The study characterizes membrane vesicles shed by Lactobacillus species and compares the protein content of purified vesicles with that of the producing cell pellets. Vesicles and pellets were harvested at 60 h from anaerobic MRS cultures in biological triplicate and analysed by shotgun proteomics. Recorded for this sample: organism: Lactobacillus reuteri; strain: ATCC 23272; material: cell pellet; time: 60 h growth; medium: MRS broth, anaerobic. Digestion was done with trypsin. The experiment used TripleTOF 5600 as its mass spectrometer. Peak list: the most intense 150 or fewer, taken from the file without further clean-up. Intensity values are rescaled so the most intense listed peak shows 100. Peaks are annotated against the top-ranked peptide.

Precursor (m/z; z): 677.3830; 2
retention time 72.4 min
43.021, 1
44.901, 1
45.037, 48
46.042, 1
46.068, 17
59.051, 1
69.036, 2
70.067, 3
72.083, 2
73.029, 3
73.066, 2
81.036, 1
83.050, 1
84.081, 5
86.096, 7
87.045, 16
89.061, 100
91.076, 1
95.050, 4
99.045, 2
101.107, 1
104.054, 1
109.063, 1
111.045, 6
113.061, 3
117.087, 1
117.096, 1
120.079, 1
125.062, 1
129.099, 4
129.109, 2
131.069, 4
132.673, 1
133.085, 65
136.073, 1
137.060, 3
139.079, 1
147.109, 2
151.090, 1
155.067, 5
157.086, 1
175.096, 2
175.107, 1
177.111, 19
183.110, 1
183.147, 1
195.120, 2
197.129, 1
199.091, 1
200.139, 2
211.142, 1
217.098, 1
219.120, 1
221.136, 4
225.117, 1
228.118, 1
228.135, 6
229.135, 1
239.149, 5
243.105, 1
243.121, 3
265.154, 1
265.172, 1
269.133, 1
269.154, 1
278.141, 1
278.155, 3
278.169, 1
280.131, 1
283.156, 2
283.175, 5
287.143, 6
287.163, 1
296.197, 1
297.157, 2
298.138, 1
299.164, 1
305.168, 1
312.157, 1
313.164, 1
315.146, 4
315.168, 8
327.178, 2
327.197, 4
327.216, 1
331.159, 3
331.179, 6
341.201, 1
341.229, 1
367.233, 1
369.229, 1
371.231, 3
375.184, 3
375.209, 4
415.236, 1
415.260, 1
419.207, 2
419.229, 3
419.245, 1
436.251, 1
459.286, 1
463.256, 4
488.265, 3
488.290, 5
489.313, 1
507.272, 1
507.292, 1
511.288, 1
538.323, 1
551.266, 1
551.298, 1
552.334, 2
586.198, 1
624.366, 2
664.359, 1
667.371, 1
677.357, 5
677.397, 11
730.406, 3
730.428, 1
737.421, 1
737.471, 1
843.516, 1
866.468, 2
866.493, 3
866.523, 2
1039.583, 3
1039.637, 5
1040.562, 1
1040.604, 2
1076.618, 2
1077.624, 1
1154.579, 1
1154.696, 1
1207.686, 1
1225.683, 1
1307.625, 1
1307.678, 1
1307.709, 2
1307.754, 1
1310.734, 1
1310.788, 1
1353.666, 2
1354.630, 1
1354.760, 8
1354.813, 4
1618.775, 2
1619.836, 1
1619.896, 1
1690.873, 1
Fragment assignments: 147.109 (y(1) +K), 278.155 (y(2) +M), 488.290 (y(4) +PI), 730.406 (y(6) +LE), 843.516 (y(7) +I), 1039.637 (y(9) +PV), 1225.683 (y(11) +AD), 200.139 (b(2) +KA), 315.168 (b(3) +D), 511.288 (b(5) +PV), 624.366 (b(6) +I), 737.471 (b(7) +L), 369.229 (b(7)^2), 866.493 (b(8) +E), 1076.618 (b(10) +PI), 1207.686 (b(11) +M), 129.099 (y(1)-H2O), 183.110 (b(2)-NH3), 297.157 (b(3)-H2O), 298.138 (b(3)-NH3), 101.107 (a(1)), 287.163 (a(3)), 677.397 (precursor^2), 70.067 (imm. P), 72.083 (imm. V), 84.081 (imm. K-NH3), 86.096 (imm. L/I), 104.054 (imm. M), 1077.624 (b(10) M+1)
Top hit: KADPVILEPIMK [probable]
Mods: none; Mass error: -16.5 ppm; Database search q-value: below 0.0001